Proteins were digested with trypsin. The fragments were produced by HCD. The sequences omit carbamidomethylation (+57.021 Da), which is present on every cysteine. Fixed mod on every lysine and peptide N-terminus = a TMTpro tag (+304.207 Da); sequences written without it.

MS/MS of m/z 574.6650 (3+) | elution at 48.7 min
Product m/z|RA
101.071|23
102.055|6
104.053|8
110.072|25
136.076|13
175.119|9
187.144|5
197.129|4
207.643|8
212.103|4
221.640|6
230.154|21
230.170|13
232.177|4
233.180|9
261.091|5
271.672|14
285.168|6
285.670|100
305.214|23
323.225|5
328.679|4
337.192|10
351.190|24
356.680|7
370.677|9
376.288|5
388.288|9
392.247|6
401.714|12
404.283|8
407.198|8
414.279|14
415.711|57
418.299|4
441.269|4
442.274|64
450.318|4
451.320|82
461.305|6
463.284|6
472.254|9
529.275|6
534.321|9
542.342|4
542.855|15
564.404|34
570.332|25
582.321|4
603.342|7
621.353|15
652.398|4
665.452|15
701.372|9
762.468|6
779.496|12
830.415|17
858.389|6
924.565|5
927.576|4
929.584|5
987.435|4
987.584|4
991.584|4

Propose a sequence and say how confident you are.
HQMELNTLK [0.90]

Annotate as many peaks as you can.
  101.07 imm. Q
  102.06 imm. E
  104.05 imm. M
  110.07 imm. H
  221.64 b1++
  261.09 internal ME
  285.67 b2++
  305.21 tag ion
  351.19 b3++
  407.20 b4-NH3++
  414.28 a1
  415.71 b4++
  442.27 b1
  451.32 y1
  472.25 b5++
  529.28 b6++
  542.34 a2
  564.40 y2
  570.33 b2
  665.45 y3
  701.37 b3
  762.47 y4-NH3
  779.50 y4
  830.42 b4

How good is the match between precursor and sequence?
Calc. m/z 574.6670, error -3.5 ppm.

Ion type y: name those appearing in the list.
y1, y2, y3 and y4.